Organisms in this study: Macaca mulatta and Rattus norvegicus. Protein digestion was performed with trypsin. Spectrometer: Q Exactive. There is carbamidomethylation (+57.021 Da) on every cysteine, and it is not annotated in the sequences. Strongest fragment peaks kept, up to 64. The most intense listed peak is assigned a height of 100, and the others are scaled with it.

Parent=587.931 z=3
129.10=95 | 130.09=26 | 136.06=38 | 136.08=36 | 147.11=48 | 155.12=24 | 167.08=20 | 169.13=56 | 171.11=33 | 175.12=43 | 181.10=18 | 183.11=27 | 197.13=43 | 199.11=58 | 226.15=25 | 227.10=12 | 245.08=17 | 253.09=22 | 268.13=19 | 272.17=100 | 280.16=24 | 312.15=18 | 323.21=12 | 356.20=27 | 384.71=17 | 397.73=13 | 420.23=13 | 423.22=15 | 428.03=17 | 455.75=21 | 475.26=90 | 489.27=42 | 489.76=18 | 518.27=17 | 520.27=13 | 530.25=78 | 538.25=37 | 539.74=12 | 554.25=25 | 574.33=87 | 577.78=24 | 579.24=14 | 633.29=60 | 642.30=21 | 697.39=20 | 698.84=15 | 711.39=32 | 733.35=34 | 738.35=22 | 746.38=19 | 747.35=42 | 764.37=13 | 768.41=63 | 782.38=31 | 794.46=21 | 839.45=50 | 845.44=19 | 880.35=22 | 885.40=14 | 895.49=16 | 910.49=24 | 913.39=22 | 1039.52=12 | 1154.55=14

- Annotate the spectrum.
  175.12: y1 +R
475.26: y4 +TQA
574.33: y5 +V
711.39: y6 +H
356.20: y6 2+
768.41: y7 +G
384.71: y7 2+
839.45: y8 +A
420.23: y8 2+
910.49: y9 +A
455.75: y9 2+
1039.52: y10 +E
520.27: y10 2+
1154.55: y11 +D
577.78: y11 2+
642.30: y12 2+ +E
698.84: y13 2+ +L
554.25: y15 3+ +PS[+79.9663]
199.11: b2 +TP
633.29: y12-H2O 2+
733.35: y14-H3PO4 2+
181.10: b2-H2O
268.13: b3-H3PO4
171.11: a2

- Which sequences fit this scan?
  TPS[+79.9663]LEDEAAGHVTQAR
Match probability: 85%
Not ruled out: T[+79.9663]PSLEDEAAGHVTQAR, probability 15%